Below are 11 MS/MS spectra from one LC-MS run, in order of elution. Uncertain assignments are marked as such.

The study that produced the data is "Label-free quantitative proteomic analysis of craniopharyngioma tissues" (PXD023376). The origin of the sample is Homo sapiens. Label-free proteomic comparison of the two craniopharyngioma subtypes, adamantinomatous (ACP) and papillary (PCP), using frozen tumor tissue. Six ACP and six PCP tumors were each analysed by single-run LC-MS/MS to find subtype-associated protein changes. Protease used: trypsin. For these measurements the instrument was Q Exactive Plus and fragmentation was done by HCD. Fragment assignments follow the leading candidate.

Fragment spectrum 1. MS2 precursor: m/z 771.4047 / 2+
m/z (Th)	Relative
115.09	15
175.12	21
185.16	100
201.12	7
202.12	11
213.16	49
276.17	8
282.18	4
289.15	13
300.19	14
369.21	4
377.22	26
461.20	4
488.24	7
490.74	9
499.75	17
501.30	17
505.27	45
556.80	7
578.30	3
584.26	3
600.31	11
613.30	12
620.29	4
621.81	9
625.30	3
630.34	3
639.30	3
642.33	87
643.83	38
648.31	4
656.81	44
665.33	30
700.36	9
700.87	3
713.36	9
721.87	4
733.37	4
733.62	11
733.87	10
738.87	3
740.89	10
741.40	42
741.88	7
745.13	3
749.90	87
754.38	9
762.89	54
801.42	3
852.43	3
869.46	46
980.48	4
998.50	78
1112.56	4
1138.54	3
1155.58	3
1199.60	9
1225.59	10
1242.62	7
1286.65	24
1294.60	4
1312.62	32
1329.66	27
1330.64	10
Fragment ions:
y(1) +R: 175.12
y(2) +T: 276.17
y(3) +T: 377.22
y(4) +Q: 505.27
y(5) +H: 642.33
y(6) +V: 741.40
y(7) +Q: 869.46
y(8) +E: 998.50
y(8)++: 499.75
y(9) +R(+0.98): 1155.58
y(9)++: 578.30
y(10) +S: 1242.62
y(10)++: 621.81
y(11) +S: 1329.66
y(11)++: 665.33
y(12)++ +I: 721.87
b(2) +VI: 213.16
b(3) +S: 300.19
b(7): 801.42
y(4)-NH3: 488.24
y(5)-NH3: 625.30
y(7)-NH3: 852.43
y(8)-H2O: 980.48
y(8)-H2O++: 490.74
y(10)-NH3: 1225.59
y(10)-NH3++: 613.30
y(11)-NH3: 1312.62
y(11)-NH3++: 656.81
y(12)-NH3++: 713.36
b(3)-H2O: 282.18
b(4)-H2O: 369.21
a(2): 185.16
precursor-NH3++: 762.89
internal IS: 201.12
internal SSR(+0.98)E: 461.20
What it could be:
  VISSR(+0.98)EQVHQTTR | 90%

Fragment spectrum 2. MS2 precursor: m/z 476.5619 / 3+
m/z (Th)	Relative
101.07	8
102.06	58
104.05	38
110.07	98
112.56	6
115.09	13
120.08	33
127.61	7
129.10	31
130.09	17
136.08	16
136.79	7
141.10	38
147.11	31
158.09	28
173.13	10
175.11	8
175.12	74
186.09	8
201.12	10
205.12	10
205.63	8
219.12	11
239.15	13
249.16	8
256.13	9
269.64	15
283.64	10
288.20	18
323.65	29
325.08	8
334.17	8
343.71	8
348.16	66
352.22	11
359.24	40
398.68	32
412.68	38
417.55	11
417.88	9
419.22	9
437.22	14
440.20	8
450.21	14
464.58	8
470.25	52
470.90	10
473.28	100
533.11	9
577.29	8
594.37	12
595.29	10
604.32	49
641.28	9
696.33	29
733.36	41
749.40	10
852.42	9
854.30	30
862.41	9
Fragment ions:
y(1) +R: 175.12
y(2) +L: 288.20
y(3) +A: 359.24
y(4) +N: 473.28
y(5) +M: 604.32
y(6) +E: 733.36
y(7) +E: 862.41
b(3) +KNH(+57.02): 437.22
b(3)++: 219.12
b(4)++ +E: 283.64
b(5)++ +E: 348.16
b(6)++ +E: 412.68
y(1)-NH3: 158.09
b(3)-H2O: 419.22
imm(E): 102.06
imm(M): 104.05
imm(H): 110.07
What it could be:
  KNH(+57.02)EEEMNALR | 55%
  K(+57.02)NHEEEMNALR | 15%

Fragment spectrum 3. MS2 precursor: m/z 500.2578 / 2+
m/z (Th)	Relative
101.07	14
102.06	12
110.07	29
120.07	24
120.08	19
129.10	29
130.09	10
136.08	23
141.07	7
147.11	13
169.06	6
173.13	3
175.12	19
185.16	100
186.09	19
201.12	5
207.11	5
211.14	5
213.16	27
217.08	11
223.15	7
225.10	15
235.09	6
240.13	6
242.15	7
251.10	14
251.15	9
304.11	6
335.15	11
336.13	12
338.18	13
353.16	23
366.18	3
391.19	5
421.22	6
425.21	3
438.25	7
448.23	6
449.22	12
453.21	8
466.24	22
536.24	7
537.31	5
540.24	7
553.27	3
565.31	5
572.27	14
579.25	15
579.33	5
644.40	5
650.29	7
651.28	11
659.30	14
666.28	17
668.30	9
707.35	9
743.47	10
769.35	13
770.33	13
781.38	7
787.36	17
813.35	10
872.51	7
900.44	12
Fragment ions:
y(1) +T: 120.07
y(2) +D: 235.09
y(5) +HIS: 572.27
y(6) +S: 659.30
y(7) +Q: 787.36
y(8) +L: 900.44
b(2) +VL: 213.16
b(5) +QSH: 565.31
y(1)-H2O: 102.06
y(2)-H2O: 217.08
y(3)-H2O: 304.11
y(7)-H2O: 769.35
y(7)-NH3: 770.33
a(2): 185.16
a(5): 537.31
internal QSH-H2O: 335.15
internal SHI: 338.18
internal QSH: 353.16
internal SHIS: 425.21
internal HISD: 453.21
internal LQSH: 466.24
imm(Q): 101.07
imm(H): 110.07
What it could be:
  VLQSHISDT | 99%

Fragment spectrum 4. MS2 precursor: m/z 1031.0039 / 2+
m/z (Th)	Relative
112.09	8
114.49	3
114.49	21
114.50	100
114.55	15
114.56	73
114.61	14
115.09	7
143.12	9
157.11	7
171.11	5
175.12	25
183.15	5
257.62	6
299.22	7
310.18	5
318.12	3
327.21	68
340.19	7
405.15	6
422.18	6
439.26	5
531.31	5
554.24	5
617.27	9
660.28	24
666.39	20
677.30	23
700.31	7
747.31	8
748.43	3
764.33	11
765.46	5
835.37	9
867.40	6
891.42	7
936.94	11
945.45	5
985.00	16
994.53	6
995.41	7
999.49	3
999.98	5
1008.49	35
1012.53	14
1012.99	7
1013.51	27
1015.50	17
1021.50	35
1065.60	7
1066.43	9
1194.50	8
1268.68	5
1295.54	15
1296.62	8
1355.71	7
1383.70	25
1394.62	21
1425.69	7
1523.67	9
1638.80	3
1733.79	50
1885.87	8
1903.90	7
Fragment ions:
y(1) +R: 175.12
y(3) +SC(+57.02): 422.18
y(6) +PGT: 677.30
y(7) +S: 764.33
y(8) +A: 835.37
y(9) +C(+57.02): 995.41
y(10) +A: 1066.43
y(11) +Q: 1194.50
y(12) +T: 1295.54
y(13) +V: 1394.62
y(14) +E: 1523.67
y(16) +PI: 1733.79
y(16)++: 867.40
y(17)++ +R: 945.45
b(2) +AV: 171.11
b(3) +R: 327.21
b(6) +PIE: 666.39
b(7) +V: 765.46
b(10) +TQA: 1065.60
b(13) +C(+57.02)AS: 1383.70
b(16) +PGT: 1638.80
b(18) +SC(+57.02): 1885.87
y(1)-H2O: 157.11
y(2)-NH3: 318.12
y(3)-NH3: 405.15
y(6)-NH3: 660.28
y(7)-NH3: 747.31
y(17)-NH3++: 936.94
b(3)-NH3: 310.18
b(7)-NH3: 748.43
a(2): 143.12
a(3): 299.22
a(13): 1355.71
precursor-H2O++: 1021.50
internal PIE: 340.19
internal PIEV: 439.26
imm(R-NH3): 112.09
What it could be:
  AVRPIEVTQAC(+57.02)ASPGTSC(+57.02)R with an M+1 precursor | 99%

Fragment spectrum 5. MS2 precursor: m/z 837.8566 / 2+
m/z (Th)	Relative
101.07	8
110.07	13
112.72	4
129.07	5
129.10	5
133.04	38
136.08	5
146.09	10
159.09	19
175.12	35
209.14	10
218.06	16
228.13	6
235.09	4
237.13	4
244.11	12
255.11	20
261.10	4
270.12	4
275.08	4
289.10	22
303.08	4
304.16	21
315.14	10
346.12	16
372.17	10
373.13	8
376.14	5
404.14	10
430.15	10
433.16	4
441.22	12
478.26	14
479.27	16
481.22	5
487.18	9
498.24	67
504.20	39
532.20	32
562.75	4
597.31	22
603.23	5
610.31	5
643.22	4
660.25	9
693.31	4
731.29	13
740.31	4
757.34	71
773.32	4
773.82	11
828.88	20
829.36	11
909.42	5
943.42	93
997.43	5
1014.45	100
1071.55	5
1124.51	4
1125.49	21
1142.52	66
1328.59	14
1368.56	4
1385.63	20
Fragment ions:
y(1) +R: 175.12
y(2) +E: 304.16
y(3) +H: 441.22
y(4) +G: 498.24
y(5) +V: 597.31
y(6) +C(+57.02): 757.34
y(7) +W: 943.42
y(8) +A: 1014.45
y(9) +Q: 1142.52
y(10) +W: 1328.59
y(11) +G: 1385.63
y(11)++: 693.31
y(12)++ +C(+57.02): 773.32
b(2) +AG: 129.07
b(3) +C(+57.02): 289.10
b(4) +G: 346.12
b(5) +W: 532.20
b(6) +Q: 660.25
b(7) +A: 731.29
y(4)-NH3: 481.22
y(6)-NH3: 740.31
y(8)-NH3: 997.43
y(9)-H2O: 1124.51
y(9)-NH3: 1125.49
y(9)-H2O++: 562.75
b(6)-NH3: 643.22
a(2): 101.07
a(3): 261.10
a(5): 504.20
internal GC(+57.02): 218.06
internal GW: 244.11
internal GC(+57.02)G: 275.08
internal WQ: 315.14
internal GWQ: 372.17
internal C(+57.02)GW: 404.14
imm(H): 110.07
imm(C(cam)): 133.04
imm(W): 159.09
y(12)++ M+1: 773.82
What it could be:
  AGC(+57.02)GWQAWC(+57.02)VGHER with an M+1 precursor | 99%

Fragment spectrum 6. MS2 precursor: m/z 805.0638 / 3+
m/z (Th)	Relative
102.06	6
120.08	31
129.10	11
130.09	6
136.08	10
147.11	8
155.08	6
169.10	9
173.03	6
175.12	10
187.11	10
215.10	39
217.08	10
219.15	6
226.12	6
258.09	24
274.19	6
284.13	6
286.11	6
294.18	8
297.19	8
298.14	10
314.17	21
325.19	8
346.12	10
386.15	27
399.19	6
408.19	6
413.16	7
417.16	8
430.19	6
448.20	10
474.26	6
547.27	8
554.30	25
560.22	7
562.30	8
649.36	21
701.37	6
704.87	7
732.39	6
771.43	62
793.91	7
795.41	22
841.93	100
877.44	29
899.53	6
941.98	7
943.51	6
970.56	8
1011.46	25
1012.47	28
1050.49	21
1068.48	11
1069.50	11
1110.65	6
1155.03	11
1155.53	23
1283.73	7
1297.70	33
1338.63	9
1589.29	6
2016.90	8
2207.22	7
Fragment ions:
y(1) +R: 175.12
y(4) +PTT: 474.26
y(7) +PIS: 771.43
y(8) +K: 899.53
y(9) +A: 970.56
y(12) +PTE: 1297.70
y(12)++: 649.36
y(15)++ +PC(+57.02)Q: 841.93
y(16)++ +A: 877.44
b(2) +VD: 215.10
b(3) +V: 314.17
y(13)-NH3++: 704.87
a(2): 187.11
internal AP: 169.10
internal SE: 217.08
internal QP: 226.12
internal PC(+57.02): 258.09
internal AKP: 297.19
internal EAP: 298.14
internal SEE: 346.12
internal PC(+57.02)Q: 386.15
internal PTEA: 399.19
internal SEEA: 417.16
imm(E): 102.06
What it could be:
  VDVSEEAPC(+57.02)QPTEAKPISPTTR with an M+1 precursor | 99%

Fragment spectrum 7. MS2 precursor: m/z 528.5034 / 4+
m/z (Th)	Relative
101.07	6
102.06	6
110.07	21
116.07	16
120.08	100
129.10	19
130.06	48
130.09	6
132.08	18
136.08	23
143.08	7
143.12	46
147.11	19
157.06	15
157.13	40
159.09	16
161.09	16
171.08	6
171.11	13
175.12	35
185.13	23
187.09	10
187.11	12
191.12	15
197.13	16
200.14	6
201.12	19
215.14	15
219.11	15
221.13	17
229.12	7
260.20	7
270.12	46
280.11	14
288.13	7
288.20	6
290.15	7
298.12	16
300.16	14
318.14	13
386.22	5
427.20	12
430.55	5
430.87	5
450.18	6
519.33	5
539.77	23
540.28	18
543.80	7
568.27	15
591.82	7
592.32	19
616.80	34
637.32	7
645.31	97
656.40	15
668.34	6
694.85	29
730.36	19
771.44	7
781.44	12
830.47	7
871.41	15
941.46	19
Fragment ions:
y(1) +R: 175.12
y(2) +D: 290.15
y(3) +H: 427.20
y(4) +L: 540.28
y(5) +Q: 668.34
y(6) +L: 781.44
y(7) +C(+57.02): 941.46
y(8)++ +H: 539.77
y(9)++ +G: 568.27
y(10)++ +P: 616.80
y(11)++ +G: 645.31
y(11)+++: 430.55
y(12)++ +V: 694.85
y(13)++ +A: 730.36
b(2)-H2O: 298.12
a(1): 102.06
a(2): 288.13
internal AV-CO: 143.12
internal AV: 171.11
internal FA-CO: 191.12
internal FA: 219.11
imm(Q): 101.07
imm(H): 110.07
imm(F): 120.08
imm(W): 159.09
What it could be:
  EWSTFAVGPGHC(+57.02)LQLHDR with an M+1 precursor | 99%

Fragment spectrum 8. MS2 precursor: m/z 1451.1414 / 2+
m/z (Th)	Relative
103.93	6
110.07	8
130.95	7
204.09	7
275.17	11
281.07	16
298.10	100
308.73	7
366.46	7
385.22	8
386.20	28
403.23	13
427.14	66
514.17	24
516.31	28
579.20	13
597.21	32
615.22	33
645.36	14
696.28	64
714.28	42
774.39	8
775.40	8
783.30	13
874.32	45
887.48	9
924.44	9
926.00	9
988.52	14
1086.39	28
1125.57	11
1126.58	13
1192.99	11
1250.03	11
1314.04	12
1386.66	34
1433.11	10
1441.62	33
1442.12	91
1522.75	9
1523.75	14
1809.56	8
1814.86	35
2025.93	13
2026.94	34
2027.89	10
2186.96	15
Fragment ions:
y(2) +QK: 275.17
y(3) +Q: 403.23
y(4) +L: 516.31
y(5) +E: 645.36
y(6) +E: 774.39
y(7) +I: 887.48
y(8) +T: 988.52
y(9) +H: 1125.57
y(12) +SYF: 1522.75
y(16): 2025.93
b(2) +C(+57.02)H: 298.10
b(3) +E: 427.14
b(4) +S: 514.17
b(5) +T: 615.22
b(6) +V: 714.28
b(7) +C(+57.02): 874.32
b(9) +PD: 1086.39
y(3)-H2O: 385.22
y(3)-NH3: 386.20
b(5)-H2O: 597.21
b(6)-H2O: 696.28
precursor-NH3++: 1441.62
imm(H): 110.07
y(9) M+1: 1126.58
precursor-NH3++ M+1: 1442.12
y(12) M+1: 1523.75
y(16) M+1: 2026.94
What it could be:
  C(+57.02)HESTVC(+57.02)PDYQSYFHTIEELQQK with an M+2 precursor | 55%
  C(+57.02)HESTVC(+57.02)PDYQ(+0.98)SYFHTIEELQQK with an M+1 precursor | 40%

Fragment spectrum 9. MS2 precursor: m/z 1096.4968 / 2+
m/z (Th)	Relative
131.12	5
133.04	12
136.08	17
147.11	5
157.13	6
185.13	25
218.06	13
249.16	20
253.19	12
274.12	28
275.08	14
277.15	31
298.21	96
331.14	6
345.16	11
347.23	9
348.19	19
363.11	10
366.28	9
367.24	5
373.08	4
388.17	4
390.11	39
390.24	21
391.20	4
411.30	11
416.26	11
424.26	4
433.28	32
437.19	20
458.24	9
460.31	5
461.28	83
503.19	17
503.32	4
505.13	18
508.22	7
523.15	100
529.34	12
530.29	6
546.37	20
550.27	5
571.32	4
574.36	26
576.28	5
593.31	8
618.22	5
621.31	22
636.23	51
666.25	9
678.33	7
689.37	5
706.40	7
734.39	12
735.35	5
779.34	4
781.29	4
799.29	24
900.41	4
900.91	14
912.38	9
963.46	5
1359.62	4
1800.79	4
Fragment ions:
y(1) +K: 147.11
y(3) +SL: 347.23
y(4) +L: 460.31
b(2) +IY: 277.15
b(3) +N: 391.20
a(2): 249.16
imm(C(cam)): 133.04
imm(Y): 136.08
What it could be:
  IYNPSEQ(+0.98)C(+57.02)C(+57.02)YDDAILSLK with an M+2 precursor | 30%
  IYNPSEQC(+57.02)C(+57.02)YDDAILSLK with an M+3 precursor | 20%

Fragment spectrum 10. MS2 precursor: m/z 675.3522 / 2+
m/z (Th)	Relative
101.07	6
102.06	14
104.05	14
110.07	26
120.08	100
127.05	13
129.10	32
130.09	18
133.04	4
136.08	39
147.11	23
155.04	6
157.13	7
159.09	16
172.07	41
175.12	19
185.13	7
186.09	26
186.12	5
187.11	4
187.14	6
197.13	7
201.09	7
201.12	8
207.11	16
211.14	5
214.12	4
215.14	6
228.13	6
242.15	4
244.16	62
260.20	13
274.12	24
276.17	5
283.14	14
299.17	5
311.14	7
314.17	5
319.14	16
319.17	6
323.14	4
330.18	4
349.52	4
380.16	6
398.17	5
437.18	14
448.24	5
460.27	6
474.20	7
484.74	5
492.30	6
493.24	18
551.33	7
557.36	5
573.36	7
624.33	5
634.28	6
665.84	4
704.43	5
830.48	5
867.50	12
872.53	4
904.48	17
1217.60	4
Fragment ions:
y(1) +K: 147.11
y(2) +P: 244.16
y(5) +SLI: 557.36
y(6) +F: 704.43
y(7) +Y: 867.50
b(2) +GN: 172.07
b(3) +F: 319.14
y(1)-H2O: 129.10
y(1)-NH3: 130.09
b(2)-NH3: 155.04
precursor-H2O++: 665.84
internal SL: 201.12
internal IP: 211.14
internal FY-CO: 283.14
internal FY: 311.14
internal YFS: 398.17
internal FYY: 474.20
imm(F): 120.08
imm(Y): 136.08
What it could be:
  GNFYYFSLIPK with an M+1 precursor | 99%

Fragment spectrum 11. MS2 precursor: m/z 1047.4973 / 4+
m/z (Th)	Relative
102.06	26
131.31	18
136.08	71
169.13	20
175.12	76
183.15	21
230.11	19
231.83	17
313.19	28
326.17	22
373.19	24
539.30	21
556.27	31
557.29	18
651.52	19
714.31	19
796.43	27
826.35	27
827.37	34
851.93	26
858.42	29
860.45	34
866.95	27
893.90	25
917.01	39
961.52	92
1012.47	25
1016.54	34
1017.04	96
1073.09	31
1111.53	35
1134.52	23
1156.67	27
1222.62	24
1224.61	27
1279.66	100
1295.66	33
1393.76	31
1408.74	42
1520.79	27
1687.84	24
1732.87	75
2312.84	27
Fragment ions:
y(1) +R: 175.12
y(4) +HQV: 539.30
y(11): 1279.66
y(13) +QI: 1520.79
y(14)++ +A: 796.43
y(15)++ +Q: 860.45
y(16)++ +I: 917.01
y(18)++ +AQ: 1016.54
y(19)++ +L: 1073.09
b(7): 827.37
b(14)++: 826.35
y(15)-NH3++: 851.93
internal QLA: 313.19
imm(E): 102.06
imm(Y): 136.08
y(18)++ M+1: 1017.04
What it could be:
  HSLEC(+57.02)SLTETESNYC(+57.02)TQLAQIQAQIGALEEQLHQVR with an M+2 precursor | 35%
  HSLEC(+57.02)SLTETESNYC(+57.02)TQ(+0.98)LAQIQAQIGALEEQLHQVR with an M+1 precursor | 30%
  HSLEC(+57.02)SLTETESN(+0.98)YC(+57.02)TQLAQIQAQIGALEEQLHQVR with an M+1 precursor | 15%
  HSLEC(+57.02)SLTETESNYC(+57.02)TQLAQ(+0.98)IQAQIGALEEQLHQVR with an M+1 precursor | 10%